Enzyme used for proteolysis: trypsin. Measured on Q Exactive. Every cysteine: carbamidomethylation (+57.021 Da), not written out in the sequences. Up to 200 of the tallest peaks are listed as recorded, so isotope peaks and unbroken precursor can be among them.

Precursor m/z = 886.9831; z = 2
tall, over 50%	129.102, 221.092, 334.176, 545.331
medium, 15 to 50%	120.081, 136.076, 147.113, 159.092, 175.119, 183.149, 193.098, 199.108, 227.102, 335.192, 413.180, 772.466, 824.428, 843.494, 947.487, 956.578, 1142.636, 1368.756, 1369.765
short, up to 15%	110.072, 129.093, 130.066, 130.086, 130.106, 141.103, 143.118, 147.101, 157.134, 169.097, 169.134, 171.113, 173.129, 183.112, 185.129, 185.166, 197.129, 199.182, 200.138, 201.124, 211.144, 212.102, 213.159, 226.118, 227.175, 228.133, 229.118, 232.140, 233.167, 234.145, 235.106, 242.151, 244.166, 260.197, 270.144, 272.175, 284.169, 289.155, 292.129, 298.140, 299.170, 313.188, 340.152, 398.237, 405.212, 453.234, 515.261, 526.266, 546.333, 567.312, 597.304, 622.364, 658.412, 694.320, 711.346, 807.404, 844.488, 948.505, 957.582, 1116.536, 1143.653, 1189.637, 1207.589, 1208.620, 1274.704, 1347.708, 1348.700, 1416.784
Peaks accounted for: y1 (147.113) | y2 (234.145) | y3 (335.192) | y5 (545.331) | y6 (658.412) | y7 (772.466) | y8 (843.494) | y9 (956.578) | y12 (1368.756) | b2 (221.092) | b3 (334.176) | b4 (405.212) | y1-H2O (129.102) | y1-NH3 (130.086) | a2 (193.098) | internal AP-CO (141.103) | internal LA-CO (157.134) | internal AP (169.097) | internal LP-CO (183.149) | internal LA (185.129) | internal PE-CO (199.108) | internal NL-CO (200.138) | internal LP (211.144) | internal PE (227.102) | internal NL (228.133) | internal APE (298.140) | internal LAN (299.170) | internal PEW (413.180) | internal PEWL (526.266) | internal PEWLA (597.304) | internal PEWLAN (711.346) | imm. Y (136.076) | imm. W (159.092) | y1-H2O iso1 (130.106) | y5 iso1 (546.333) | y9 iso1 (957.582) | y12 iso1 (1369.765)
Putative peptide: GYLAPEWLANLPITSK
Est. probability: 99%
Elemental formula: C84H129N19O23; Theoretical neutral mass: 1771.9509 Da; Precursor mass error: +0.4 ppm; Matched intensity: 69%; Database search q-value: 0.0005; Neutral mass: 1771.952 Da